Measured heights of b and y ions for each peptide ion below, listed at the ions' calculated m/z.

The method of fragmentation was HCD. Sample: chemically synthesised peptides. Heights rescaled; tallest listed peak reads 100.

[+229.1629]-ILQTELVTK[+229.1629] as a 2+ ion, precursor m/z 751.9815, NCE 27
> 343.254 100 [b1],
> 376.276 38 [y1],
> 456.338 65 [b2],
> 477.323 67 [y2],
> 576.392 35 [y3],
> 584.397 50 [b3],
> 685.445 24 [b4],
> 689.476 40 [y4],
> 814.487 40 [b5],
> 818.518 25 [y5],
> 919.566 44 [y6],
> 927.571 32 [b6],
> 1026.640 33 [b7],
> 1047.625 32 [y7],
> 1127.687 14 [b8],
> 1160.709 59 [y8]

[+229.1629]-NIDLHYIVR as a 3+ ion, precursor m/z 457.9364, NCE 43
> 175.119 33 [y1],
> 274.187 8 [y2],
> 344.213 44 [b1],
> 387.271 20 [y3],
> 411.737 2 [b5^2],
> 457.297 18 [b2],
> 550.335 50 [y4],
> 572.324 100 [b3],
> 685.408 12 [b4],
> 687.394 7 [y5],
> 800.478 1 [y6]

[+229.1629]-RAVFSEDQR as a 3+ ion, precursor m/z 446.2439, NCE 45
> 175.119 100 [y1],
> 193.639 33 [b1^2],
> 229.158 7 [b2^2],
> 278.692 6 [b3^2],
> 303.178 76 [y2],
> 352.226 5 [b4^2],
> 386.271 12 [b1],
> 395.742 8 [b5^2],
> 418.204 10 [y3],
> 457.308 2 [b2],
> 460.264 7 [b6^2],
> 517.777 5 [b7^2],
> 547.247 5 [y4],
> 556.377 3 [b3],
> 634.279 18 [y5],
> 703.445 3 [b4],
> 781.348 9 [y6],
> 880.416 5 [y7],
> 951.453 4 [y8]